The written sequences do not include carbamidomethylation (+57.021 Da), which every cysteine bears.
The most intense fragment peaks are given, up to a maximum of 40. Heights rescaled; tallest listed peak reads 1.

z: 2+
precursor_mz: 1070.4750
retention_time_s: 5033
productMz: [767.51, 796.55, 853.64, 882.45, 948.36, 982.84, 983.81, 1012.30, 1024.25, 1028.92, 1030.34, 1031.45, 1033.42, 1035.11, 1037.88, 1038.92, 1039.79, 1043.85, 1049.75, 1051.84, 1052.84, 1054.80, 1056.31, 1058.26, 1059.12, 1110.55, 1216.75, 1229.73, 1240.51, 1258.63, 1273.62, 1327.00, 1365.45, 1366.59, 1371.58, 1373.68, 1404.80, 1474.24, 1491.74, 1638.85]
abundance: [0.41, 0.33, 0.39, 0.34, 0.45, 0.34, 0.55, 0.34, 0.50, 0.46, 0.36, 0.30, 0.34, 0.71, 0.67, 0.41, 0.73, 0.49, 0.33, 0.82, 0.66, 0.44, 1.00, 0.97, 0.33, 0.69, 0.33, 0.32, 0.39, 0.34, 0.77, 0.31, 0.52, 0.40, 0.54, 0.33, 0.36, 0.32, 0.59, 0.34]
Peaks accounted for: y_7 (767.51), y_8 +D (882.45), y_10 +DL (1110.55), y_11 +Y (1273.62), y_12 +M (1404.80), y_13 +S (1491.74), y_14 +F (1638.85), b_8 (1030.34), b_10 +DL (1258.63), b_11 +D (1373.68), b_8 isotope (1031.45)
Assignment: LMWAFSMYDLDGN(deam)GYISR
Conf.: likely, 80%

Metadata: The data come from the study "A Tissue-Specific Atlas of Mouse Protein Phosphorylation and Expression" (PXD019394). Species: Mus musculus. Conditions of this sample: run type: fraction series; material: brain; extract: whole proteome, in-gel tryptic digest; fraction: 11. Protease: trypsin. Note that the data were acquired on LTQ Orbitrap with CID fragmentation. Low-resolution MS/MS; allow 0.5 m/z on fragment masses.